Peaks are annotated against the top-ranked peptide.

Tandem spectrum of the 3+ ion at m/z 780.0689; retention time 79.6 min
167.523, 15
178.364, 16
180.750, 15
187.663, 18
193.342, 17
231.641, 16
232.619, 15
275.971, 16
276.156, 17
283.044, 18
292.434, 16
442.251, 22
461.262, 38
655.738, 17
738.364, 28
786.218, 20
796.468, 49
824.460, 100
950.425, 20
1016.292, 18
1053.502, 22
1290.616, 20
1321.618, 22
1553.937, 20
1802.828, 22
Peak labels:
276.156 y2
738.364 y6
824.460 b8
461.262 b9++
796.468 a8
Peptide: GSEVVRPVPPPEEQVFTVDEK
Confidence: toss-up, 60%
Other contenders: none found
Precursor neutral mass: 2337.185 Da

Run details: The sample was prepared from Sparus aurata. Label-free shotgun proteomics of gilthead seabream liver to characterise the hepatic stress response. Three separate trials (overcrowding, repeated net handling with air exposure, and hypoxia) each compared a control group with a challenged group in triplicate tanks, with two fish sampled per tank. Sample details: material: liver; trial: overcrowding; time: 54 days. Cleavage enzyme: trypsin. Run on Q Exactive.